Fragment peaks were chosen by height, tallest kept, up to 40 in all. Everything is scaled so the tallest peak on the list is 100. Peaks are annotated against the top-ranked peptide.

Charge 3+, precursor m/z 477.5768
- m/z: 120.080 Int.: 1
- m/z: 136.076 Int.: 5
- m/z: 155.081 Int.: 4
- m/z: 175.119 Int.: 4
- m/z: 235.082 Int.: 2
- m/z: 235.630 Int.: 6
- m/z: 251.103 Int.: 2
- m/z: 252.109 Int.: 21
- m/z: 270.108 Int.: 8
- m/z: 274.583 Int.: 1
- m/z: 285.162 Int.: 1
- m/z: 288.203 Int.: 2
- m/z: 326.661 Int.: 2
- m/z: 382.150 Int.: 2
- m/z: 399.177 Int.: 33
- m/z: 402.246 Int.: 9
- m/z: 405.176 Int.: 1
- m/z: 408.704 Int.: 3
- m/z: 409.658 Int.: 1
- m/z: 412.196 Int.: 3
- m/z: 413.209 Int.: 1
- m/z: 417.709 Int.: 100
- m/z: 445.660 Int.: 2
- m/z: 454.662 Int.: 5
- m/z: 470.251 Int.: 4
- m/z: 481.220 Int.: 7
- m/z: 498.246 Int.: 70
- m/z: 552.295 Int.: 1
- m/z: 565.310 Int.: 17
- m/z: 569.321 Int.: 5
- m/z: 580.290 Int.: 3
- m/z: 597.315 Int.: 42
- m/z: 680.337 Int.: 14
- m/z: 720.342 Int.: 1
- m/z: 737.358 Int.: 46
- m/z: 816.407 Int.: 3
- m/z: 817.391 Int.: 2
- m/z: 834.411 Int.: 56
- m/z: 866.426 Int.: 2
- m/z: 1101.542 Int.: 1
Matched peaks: y(1) +R = 175.119, y(2) +L = 288.203, y(3) +N = 402.246, y(4) +Y = 565.310, y(5) +D = 680.337, y(6) +G = 737.358, y(7) +P = 834.411, y(7) 2+ = 417.709, b(2) +NH = 252.109, b(3) +F = 399.177, b(4) +V = 498.246, b(5) +V = 597.315, y(7)-H2O = 816.407, y(7)-NH3 = 817.391, y(7)-H2O 2+ = 408.704, b(2)-NH3 = 235.082, b(3)-NH3 = 382.150, b(4)-NH3 = 481.220, b(5)-NH3 = 580.290, a(4) = 470.251, a(5) = 569.321, internal PG = 155.081, internal PGD = 270.108, Imm-F = 120.080, Imm-Y = 136.076
Proposed sequence: NHFVVPGDYNLR
Confidence: 99%
Mods: none
Formula: C65H95N19O18
Backbone bonds with an ion: 10 of 11
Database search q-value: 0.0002
From protein: Probable pyruvate decarboxylase Pdc101 (pdc101, Q92345)
Stretches of unproven order: N1-H2

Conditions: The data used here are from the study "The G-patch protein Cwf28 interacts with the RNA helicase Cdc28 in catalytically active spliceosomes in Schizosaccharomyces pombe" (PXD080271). Source species: Schizosaccharomyces pombe. Tandem affinity purification of Cwf28-TAP complexes; DTT reduction, iodoacetamide alkylation, overnight trypsin digestion, C18 microtip cleanup; nanoLC C18 60-min gradient on Orbitrap Elite, DDA Top15 HCD; technical duplicates; MaxQuant iBAQ. Digestion of the proteins employed trypsin. The spectra come from LTQ Orbitrap Elite, and fragmentation was by HCD.